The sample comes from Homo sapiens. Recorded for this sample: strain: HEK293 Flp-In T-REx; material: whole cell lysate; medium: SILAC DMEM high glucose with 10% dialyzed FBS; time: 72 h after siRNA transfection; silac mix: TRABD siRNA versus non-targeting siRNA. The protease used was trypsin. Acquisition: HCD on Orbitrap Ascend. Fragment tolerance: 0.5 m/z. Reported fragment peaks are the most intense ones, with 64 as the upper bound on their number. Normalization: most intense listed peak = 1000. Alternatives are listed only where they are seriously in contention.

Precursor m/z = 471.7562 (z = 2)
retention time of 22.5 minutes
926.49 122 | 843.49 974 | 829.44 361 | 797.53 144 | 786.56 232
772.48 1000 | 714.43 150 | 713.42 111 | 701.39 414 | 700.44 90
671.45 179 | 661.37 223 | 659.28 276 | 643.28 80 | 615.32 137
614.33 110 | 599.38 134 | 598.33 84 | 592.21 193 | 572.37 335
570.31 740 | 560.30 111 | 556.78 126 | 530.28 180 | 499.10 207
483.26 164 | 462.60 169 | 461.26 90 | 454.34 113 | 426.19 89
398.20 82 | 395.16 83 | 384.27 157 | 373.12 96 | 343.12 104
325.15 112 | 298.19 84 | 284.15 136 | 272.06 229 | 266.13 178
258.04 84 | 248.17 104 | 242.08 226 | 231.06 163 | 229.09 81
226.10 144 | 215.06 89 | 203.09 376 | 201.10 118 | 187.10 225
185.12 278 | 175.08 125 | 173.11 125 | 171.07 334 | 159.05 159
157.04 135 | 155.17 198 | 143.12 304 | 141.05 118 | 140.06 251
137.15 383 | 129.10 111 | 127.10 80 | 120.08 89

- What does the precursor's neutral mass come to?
  M = (m/z − 1.00728) × 2 = 941.498 Da.

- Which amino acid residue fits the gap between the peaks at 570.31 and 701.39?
  The separation is 131.08, consistent with methionine (M) at residue mass 131.04.

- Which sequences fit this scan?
  #1 VAAMSVAQR(+10.01)	0.99

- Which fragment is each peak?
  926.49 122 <unassigned> | 843.49 974 <y8+> | 829.44 361 <unassigned> | 797.53 144 <unassigned> | 786.56 232 <unassigned>
772.48 1000 <y7+> | 714.43 150 <unassigned> | 713.42 111 <unassigned> | 701.39 414 <y6+> | 700.44 90 <unassigned>
671.45 179 <unassigned> | 661.37 223 <unassigned> | 659.28 276 <unassigned> | 643.28 80 <unassigned> | 615.32 137 <unassigned>
614.33 110 <unassigned> | 599.38 134 <unassigned> | 598.33 84 <unassigned> | 592.21 193 <unassigned> | 572.37 335 <unassigned>
570.31 740 <y5+> | 560.30 111 <unassigned> | 556.78 126 <unassigned> | 530.28 180 <unassigned> | 499.10 207 <unassigned>
483.26 164 <y4+> | 462.60 169 <unassigned> | 461.26 90 <unassigned> | 454.34 113 <unassigned> | 426.19 89 <unassigned>
398.20 82 <unassigned> | 395.16 83 <unassigned> | 384.27 157 <y3+> | 373.12 96 <b4+> | 343.12 104 <unassigned>
325.15 112 <unassigned> | 298.19 84 <unassigned> | 284.15 136 <unassigned> | 272.06 229 <unassigned> | 266.13 178 <unassigned>
258.04 84 <unassigned> | 248.17 104 <unassigned> | 242.08 226 <b3+> | 231.06 163 <unassigned> | 229.09 81 <unassigned>
226.10 144 <unassigned> | 215.06 89 <unassigned> | 203.09 376 <unassigned> | 201.10 118 <unassigned> | 187.10 225 <unassigned>
185.12 278 <y1+> | 175.08 125 <unassigned> | 173.11 125 <unassigned> | 171.07 334 <b2+> | 159.05 159 <unassigned>
157.04 135 <unassigned> | 155.17 198 <unassigned> | 143.12 304 <a2+> | 141.05 118 <unassigned> | 140.06 251 <unassigned>
137.15 383 <unassigned> | 129.10 111 <unassigned> | 127.10 80 <unassigned> | 120.08 89 <unassigned>

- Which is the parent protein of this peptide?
  ATP-dependent RNA helicase DHX15 (DHX15, O43143), residues 196 to 204.

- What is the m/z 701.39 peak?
  mz=701.39; ion=y6+; description=the last 6 residues (MSVAQR), charge 1+

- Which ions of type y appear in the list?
  y1, y3, y4, y5, y6, y7 and y8.